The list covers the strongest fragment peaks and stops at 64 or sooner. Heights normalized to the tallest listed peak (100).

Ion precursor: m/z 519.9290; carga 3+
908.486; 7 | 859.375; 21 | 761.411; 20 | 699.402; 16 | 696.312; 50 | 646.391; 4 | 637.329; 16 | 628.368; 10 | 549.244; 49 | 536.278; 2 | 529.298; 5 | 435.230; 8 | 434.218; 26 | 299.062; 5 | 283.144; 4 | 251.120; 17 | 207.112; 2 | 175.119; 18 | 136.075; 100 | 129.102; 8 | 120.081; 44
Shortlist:
1) GTKLEVAYFDQMR (confidence 99%)
Mods: none
Formula: C69H108N18O21S
Monoisotopic mass: 1556.7657 Da
Share of listed intensity explained: 78%
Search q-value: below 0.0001
Residues the ladder does not order: G1-E5, Q11-M12
Ion assignments: 136.075 imm Y, 696.312 y5, 549.244 y4, 120.081 imm F, 434.218 y3, 859.375 y6, 175.119 y1, 699.402 b7, 628.368 b6, 529.298 b5

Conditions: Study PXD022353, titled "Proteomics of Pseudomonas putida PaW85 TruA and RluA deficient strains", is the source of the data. Species of origin: Pseudomonas putida KT2440. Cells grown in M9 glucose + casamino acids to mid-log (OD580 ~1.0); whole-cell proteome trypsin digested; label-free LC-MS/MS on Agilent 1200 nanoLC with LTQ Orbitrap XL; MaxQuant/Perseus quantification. Conditions of this sample: strain: PaW85 (KT2440 isogenic); material: whole cells; genotype: truA deletion; medium: M9 glucose + casamino acids; time: mid-log phase. The digestion used trypsin. Which instrument? LTQ Orbitrap XL.